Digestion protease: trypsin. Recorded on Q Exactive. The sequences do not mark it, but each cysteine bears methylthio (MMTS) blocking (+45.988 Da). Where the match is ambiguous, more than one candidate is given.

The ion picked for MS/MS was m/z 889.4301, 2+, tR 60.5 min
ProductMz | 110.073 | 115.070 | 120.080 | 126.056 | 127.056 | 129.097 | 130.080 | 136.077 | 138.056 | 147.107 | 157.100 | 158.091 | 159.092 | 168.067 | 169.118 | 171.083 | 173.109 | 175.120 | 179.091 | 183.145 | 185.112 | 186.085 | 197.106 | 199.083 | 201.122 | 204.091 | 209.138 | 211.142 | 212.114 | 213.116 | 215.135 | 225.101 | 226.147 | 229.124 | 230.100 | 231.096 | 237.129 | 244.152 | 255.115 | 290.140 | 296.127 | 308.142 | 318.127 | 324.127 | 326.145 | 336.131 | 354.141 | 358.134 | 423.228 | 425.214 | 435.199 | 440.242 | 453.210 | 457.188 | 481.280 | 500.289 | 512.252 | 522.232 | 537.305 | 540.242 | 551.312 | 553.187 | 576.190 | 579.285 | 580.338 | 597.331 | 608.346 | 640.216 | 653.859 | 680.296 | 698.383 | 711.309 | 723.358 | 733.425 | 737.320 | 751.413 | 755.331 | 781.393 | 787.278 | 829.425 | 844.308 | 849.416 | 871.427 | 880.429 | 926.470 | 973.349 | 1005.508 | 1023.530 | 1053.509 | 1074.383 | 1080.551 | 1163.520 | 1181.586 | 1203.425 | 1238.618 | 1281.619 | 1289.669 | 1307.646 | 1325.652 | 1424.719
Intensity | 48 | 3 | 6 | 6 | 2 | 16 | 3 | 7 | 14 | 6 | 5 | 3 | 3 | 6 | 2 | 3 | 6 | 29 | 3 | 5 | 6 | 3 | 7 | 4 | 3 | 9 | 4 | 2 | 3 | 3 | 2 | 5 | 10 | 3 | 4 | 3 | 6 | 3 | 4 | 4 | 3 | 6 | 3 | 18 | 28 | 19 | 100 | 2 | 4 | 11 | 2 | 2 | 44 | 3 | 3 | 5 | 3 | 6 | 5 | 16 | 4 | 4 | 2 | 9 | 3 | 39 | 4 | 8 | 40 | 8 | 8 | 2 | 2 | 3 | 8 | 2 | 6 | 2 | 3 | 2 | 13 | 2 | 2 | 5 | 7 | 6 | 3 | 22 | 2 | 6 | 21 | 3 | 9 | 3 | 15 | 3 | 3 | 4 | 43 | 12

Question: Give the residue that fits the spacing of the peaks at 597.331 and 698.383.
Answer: The interval measures 101.052 and matches threonine (T), residue mass 101.048.

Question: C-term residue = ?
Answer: Arginine [R].

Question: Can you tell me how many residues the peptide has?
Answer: A total of 17 residues.

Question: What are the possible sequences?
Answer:
1. [Acetyl]-SSHVSGTGPPMTPPLDR, probability 99%

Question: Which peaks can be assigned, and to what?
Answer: {"Imm-H": 110.073, "y1-17": 158.091, "y1": 175.120, "int. PL": 211.142, "a3": 326.145, "b3-18": 336.131, "b3": 354.141, "a4": 425.214, "b4-18": 435.199, "b4": 453.210, "b5-18": 522.232, "b5": 540.242, "y5": 597.331, "b7-18": 680.296, "y6": 698.383, "b8-18": 737.320, "b8": 755.331, "y15^2+": 781.393, "y7": 829.425, "precursor-18^2+": 880.429, "y8": 926.470, "y9": 1023.530, "y10": 1080.551, "b12-18": 1163.520, "y12": 1238.618, "y13-18": 1307.646, "y13": 1325.652, "y14": 1424.719}

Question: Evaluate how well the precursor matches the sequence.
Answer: The computed m/z is 889.4305; the error is therefore -0.5 ppm.